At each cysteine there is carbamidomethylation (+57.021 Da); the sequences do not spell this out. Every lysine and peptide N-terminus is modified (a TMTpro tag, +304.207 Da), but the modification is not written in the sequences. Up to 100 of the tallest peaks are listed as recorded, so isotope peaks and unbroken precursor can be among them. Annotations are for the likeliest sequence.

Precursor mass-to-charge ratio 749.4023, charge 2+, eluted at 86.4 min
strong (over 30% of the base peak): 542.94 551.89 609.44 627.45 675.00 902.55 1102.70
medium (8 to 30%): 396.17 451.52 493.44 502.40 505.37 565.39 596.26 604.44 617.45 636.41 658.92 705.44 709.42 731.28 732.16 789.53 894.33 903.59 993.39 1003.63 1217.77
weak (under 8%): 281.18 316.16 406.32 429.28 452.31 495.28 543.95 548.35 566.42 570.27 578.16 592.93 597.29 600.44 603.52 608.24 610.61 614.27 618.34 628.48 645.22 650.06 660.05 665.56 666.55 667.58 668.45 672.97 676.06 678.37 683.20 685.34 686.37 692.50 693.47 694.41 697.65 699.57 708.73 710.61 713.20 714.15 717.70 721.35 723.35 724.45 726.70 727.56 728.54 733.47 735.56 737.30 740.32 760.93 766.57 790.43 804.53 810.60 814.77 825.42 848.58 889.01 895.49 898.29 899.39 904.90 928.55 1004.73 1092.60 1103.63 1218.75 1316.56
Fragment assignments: 902.55 -> b6, 1102.70 -> b8, 596.26 -> y5, 1217.77 -> b9, 789.53 -> b5, 604.44 -> b3, 1003.63 -> b7, 505.37 -> b2, 396.17 -> y3, 709.42 -> y6, 903.59 -> b6 iso1, 894.33 -> y8, 993.39 -> y9, 1103.63 -> b8 iso1, 1218.75 -> b9 iso1, 495.28 -> y4, 1004.73 -> b7 iso1, 790.43 -> b5 iso1, 281.18 -> y2, 597.29 -> y5 iso1, 578.16 -> y5-H2O, 1092.60 -> y10, 710.61 -> y6 iso1, 406.32 -> b1, 895.49 -> y8 iso1
Candidates: {"TVVGQITVDMM": "99%"}
Molecular formula: C58[13C]7H113N13[15N]2O20S2
Precursor mass error: -0.2 ppm
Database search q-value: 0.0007
Neutral mass: 1496.790 Da
Cleavage: one end was not made by the enzyme
Stretches of unproven order: G4-Q5

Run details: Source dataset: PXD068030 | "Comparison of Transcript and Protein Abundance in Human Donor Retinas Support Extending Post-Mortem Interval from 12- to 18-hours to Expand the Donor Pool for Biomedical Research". Taxon: Homo sapiens. Experimental condition: material: retina (macular punch inferior to fovea); mixed in multiplex: post-mortem interval 12 h and 18 h, 7 donors; fraction: high pH fraction 23% acetonitrile. Protease used: trypsin. Instrument: Orbitrap Eclipse (fragmentation by CID). Fragments were measured at unit resolution, so match them within 0.5 m/z.